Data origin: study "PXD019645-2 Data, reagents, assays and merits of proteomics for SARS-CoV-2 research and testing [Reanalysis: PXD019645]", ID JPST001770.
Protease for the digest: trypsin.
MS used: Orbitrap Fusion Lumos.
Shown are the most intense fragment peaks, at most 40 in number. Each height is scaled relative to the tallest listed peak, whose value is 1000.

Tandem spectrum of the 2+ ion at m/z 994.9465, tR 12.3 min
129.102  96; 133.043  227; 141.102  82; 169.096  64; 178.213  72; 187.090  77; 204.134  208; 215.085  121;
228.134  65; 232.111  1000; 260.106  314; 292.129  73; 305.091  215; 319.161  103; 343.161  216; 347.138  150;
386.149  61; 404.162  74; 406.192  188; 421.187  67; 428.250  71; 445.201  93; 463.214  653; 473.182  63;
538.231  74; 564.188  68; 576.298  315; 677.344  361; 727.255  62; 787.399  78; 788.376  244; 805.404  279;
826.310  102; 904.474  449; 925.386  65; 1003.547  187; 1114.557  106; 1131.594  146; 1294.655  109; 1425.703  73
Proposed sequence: C(cam)VSGC(cam)MYQVVQTIGSDGK (prob. 0.99)
Modified residues: carbamidomethylation on C1 and carbamidomethylation on C5
Molecular formula: C81H133N23O29S3
Precursor mass error: -0.9 ppm
Cleavages seen: 15 of 17
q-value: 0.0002
Measured neutral mass: 1987.878 Da
Peak assignments: 204.13 -> y(2) +GK, 319.16 -> y(3) +D, 406.19 -> y(4) +S, 463.21 -> y(5) +G, 576.30 -> y(6) +I, 677.34 -> y(7) +T, 805.40 -> y(8) +Q, 904.47 -> y(9) +V, 1003.55 -> y(10) +V, 1131.59 -> y(11) +Q, 1294.66 -> y(12) +Y, 1425.70 -> y(13) +M, 260.11 -> b(2) +C(cam)V, 347.14 -> b(3) +S, 404.16 -> b(4) +G, 564.19 -> b(5) +C(cam), 129.10 -> y(1)-H2O, 445.20 -> y(5)-H2O, 787.40 -> y(8)-H2O, 788.38 -> y(8)-NH3, 386.15 -> b(4)-H2O, 133.04 -> a(1), 232.11 -> a(2), 228.13 -> int(QV), 292.13 -> int(YQ), 305.09 -> int(SGC(cam)), 428.25 -> int(VVQT)